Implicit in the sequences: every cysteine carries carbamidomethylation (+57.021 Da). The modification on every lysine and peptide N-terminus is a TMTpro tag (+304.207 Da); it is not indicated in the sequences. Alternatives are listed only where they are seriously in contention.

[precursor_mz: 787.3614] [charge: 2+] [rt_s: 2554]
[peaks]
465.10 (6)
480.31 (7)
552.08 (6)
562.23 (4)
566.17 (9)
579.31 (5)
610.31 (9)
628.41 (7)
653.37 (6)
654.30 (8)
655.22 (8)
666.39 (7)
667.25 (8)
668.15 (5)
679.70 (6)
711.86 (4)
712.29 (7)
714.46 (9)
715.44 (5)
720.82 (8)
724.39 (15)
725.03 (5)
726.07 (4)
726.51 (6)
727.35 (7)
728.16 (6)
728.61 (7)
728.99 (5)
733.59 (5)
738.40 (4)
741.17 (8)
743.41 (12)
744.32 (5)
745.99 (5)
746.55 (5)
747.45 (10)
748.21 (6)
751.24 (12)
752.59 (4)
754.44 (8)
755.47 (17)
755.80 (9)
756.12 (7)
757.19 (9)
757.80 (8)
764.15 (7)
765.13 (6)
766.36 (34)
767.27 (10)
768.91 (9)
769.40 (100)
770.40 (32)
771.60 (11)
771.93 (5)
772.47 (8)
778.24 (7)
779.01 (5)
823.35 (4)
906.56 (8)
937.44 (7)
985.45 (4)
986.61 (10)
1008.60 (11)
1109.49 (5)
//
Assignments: 465.10 is y4, 751.24 is y7, 653.37 is b4, 766.36 is b5, 823.35 is b6, 937.44 is b7, 1008.60 is b8, 1109.49 is b9, 738.40 is a5, 566.17 is y5 or b3, 767.27 is b5 isotope
Best hit: SSSSLGNATSDED, likely

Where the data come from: Sample from Homo sapiens. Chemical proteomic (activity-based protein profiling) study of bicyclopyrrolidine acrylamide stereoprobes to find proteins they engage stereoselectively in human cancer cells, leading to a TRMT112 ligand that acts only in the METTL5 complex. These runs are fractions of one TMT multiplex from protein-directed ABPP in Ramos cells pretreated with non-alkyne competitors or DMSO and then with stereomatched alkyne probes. Experimental condition: strain: Ramos; material: cells; extract: streptavidin enrichment of probe-labelled proteins (protein-directed ABPP); method: TMT multiplex, MS3, Orbitrap; multiplexed conditions: DMSO or competitors FWG-1A, FWG-1B, FWG-2A, FWG-2B (50 µM, 3 h) followed by alkyne probes FWG-3A, FWG-3B, FWG-4A, FWG-4B (10 µM, 1 h); fraction: 02. Proteolytic enzyme: trypsin. The peptide ions were fragmented by CID. MS2 resolution: low (0.5 m/z tolerance).